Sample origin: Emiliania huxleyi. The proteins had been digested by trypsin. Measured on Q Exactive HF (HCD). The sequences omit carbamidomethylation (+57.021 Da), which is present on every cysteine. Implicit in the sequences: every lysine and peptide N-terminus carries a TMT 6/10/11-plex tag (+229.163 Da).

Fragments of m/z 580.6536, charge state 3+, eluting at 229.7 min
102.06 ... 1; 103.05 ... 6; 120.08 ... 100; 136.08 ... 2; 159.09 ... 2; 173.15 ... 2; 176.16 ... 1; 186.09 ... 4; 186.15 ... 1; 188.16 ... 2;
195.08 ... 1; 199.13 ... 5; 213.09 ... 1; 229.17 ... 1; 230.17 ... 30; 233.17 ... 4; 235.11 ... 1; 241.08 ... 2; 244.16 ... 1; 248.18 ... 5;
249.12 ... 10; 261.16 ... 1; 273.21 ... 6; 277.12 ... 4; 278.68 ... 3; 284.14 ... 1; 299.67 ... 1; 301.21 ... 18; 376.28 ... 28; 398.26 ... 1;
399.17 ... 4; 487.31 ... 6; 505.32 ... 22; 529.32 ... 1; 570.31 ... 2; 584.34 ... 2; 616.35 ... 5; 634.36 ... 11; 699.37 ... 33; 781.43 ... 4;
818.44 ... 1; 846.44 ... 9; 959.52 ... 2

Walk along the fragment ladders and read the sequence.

For precursor m/z 580.6536 and charge 3+: neutral mass 1738.939 Da.

y series, C-terminal residue first, counted from water plus a proton (19.018):
y1 376.28: +357.26 = K(+229.16)
y2 505.32: +129.04 = E
y3 634.36: +129.04 = E
y4 781.43: +147.07 = F
Step from the last y ion to MH+: 958.52 = a gap of unknown composition

b ions read from the N-terminal end; the starting point is a proton (1.007):
b1 301.21: +300.20 = A with the terminal +229.16
b2 398.26: +97.05 = P
b3 584.34: +186.08 = W
b4 699.37: +115.03 = D
b5 846.44: +147.07 = F
b6 959.52: +113.08 = L/I

The matched peptide is APWDFLFEEK, calculated mass 1738.934 Da. Note that the steps do not separate L from I.

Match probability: 99%
Peak assignments:
* 102.06 = Imm-E
* 120.08 = Imm-F
* 159.09 = Imm-W
* 230.17 = tag ion
* 233.17 = int(FL-CO)
* 244.16 = y2-H2O++
* 249.12 = int(FE-CO)
* 261.16 = int(FL)
* 273.21 = a1
* 277.12 = int(FE)
* 284.14 = int(PW)
* 301.21 = b1
* 376.28 = y1
* 398.26 = b2
* 399.17 = int(PWD)
* 487.31 = y2-H2O
* 505.32 = y2
* 584.34 = b3
* 616.35 = y3-H2O
* 634.36 = y3
* 699.37 = b4
* 781.43 = y4
* 818.44 = a5
* 846.44 = b5
* 959.52 = b6